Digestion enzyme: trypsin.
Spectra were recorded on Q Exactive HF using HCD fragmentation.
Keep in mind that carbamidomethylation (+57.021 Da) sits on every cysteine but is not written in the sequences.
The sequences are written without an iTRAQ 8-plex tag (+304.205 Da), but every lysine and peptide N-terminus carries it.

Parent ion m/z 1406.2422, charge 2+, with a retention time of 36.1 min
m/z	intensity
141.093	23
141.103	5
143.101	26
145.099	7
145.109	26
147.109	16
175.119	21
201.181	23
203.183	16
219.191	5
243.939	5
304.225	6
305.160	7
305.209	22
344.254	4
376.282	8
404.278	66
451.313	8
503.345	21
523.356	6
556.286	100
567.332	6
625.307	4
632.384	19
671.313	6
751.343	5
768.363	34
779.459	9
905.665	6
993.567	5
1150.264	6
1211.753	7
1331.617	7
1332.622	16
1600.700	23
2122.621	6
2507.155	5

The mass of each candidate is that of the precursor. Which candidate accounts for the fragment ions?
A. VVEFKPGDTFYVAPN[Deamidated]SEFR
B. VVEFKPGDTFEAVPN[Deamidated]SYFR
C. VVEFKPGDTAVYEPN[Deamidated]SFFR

Choose C, VVEFKPGDTAVYEPN[Deamidated]SFFR.

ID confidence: high, 99%
Identified fragments:
175.119  y1
556.286  y4
671.313  y5
768.363  y6
1331.617  y11
1600.700  y14
404.278  b1
503.345  b2
632.384  b3
779.459  b4
1211.753  b5
305.160  y2-NH3
751.343  y6-NH3
376.282  a1
305.209  tag ion